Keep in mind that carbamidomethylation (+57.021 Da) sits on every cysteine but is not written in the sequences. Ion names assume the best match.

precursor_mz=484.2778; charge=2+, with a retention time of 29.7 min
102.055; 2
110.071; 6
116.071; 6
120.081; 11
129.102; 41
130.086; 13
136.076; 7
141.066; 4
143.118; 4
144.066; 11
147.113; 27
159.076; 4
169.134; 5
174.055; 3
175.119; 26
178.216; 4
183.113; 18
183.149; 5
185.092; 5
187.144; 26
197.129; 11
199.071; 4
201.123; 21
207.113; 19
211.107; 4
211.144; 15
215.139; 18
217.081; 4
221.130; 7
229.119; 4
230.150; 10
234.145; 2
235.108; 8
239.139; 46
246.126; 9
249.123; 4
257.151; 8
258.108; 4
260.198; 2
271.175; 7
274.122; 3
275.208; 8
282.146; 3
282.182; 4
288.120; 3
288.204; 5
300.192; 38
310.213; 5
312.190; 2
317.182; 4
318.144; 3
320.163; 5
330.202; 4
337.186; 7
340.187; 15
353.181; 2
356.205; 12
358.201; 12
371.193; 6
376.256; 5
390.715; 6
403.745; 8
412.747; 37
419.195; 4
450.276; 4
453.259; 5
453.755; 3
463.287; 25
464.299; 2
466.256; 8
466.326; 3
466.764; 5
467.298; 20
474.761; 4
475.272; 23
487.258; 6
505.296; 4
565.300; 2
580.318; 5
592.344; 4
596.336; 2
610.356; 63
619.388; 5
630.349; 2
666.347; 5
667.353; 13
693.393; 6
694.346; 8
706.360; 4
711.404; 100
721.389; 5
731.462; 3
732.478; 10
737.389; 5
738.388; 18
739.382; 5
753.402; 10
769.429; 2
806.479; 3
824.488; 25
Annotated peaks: 147.113 y1 +K | 275.208 y2 +K | 376.256 y3 +T | 463.287 y4 +S | 610.356 y5 +F | 711.404 y6 +T | 356.205 y6(2+) | 824.488 y7 +L | 412.747 y7(2+) | 144.066 b1 +(+42.01)-T | 257.151 b2 +L | 358.201 b3 +T | 129.102 y1-18 | 130.086 y1-17 | 592.344 y5-18 | 693.393 y6-18 | 806.479 y7-18 | 403.745 y7-18(2+) | 239.139 b2-18 | 340.187 b3-18 | 487.258 b4-18 | 116.071 a1 | 330.202 a3 | 475.272 p-18(2+) | 187.144 internal-LT-28 | 197.129 internal-LT-18 | 207.113 internal-FS-28 | 215.139 internal-LT | 221.130 internal-TF-28 | 230.150 internal-TK | 235.108 internal-FS | 249.123 internal-TF | 317.182 internal-STK | 120.081 imm(F)
Suggested sequence: (+42.01)-TLTFSTKK [90%]
Chemical formula: C44H74N10O14 | Monoisotopic mass: 966.5386 Da | Mass error: +2.5 ppm | Bonds covered: 7 of 7 | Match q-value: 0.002 | Order not fixed by the main ion series: none

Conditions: Conditions of this sample: run type: standard; material: synthetic tryptic peptide pool. The instrument was Orbitrap Fusion ETD, and the fragmentation method was HCD. Sample: chemically synthesised peptides.